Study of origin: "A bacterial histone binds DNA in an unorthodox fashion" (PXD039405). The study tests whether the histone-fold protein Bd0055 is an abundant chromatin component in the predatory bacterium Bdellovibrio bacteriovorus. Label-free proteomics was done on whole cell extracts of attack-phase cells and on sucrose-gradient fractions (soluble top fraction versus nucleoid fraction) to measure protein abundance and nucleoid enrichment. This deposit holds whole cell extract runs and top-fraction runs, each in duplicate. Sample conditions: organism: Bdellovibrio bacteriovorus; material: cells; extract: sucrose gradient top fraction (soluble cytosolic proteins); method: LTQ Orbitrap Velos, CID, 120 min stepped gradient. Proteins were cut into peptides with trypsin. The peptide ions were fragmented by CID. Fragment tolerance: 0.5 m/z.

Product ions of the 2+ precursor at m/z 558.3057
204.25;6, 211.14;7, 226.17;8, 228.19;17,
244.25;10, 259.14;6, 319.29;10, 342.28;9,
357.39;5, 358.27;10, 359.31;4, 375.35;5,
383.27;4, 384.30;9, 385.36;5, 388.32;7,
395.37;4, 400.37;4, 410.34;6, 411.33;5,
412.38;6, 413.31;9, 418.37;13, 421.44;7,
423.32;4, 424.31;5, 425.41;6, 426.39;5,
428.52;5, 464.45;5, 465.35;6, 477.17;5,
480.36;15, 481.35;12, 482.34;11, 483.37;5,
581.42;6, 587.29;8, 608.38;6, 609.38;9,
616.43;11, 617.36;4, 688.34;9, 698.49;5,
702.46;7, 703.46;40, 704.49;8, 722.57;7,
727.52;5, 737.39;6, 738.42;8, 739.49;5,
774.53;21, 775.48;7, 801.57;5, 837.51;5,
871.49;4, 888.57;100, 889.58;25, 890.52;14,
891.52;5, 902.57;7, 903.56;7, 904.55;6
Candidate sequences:
- VQNASVVVDGK: 99%
Chemical formula: C47H82N14O17
Monoisotopic mass: 1114.5982 Da
Precursor mass error: -1.2 ppm
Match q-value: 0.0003
Source protein: D-aminoacyl-tRNA deacylase (dtd, Q6MMK8)
Protein positions: 8-18
Taxon: Bdellovibrio bacteriovorus
Residues whose order the peaks leave open: V1-Q2, G10-K11
Peak assignments: y9 = 888.57, y7 = 703.46, y9 M+1 = 889.58, y8 = 774.53, b2 = 228.19, y4 = 418.37, y6 = 616.43, y3 = 319.29, b4 = 413.31, b3 = 342.28, y7 M+1 = 704.49, y8 M+1 = 775.48, b2-NH3 = 211.14, y2 = 204.25, b6-H2O = 581.42, b7 = 698.49, y4-H2O = 400.37, y9-NH3 = 871.49, y6 M+1 = 617.36, b4-H2O = 395.37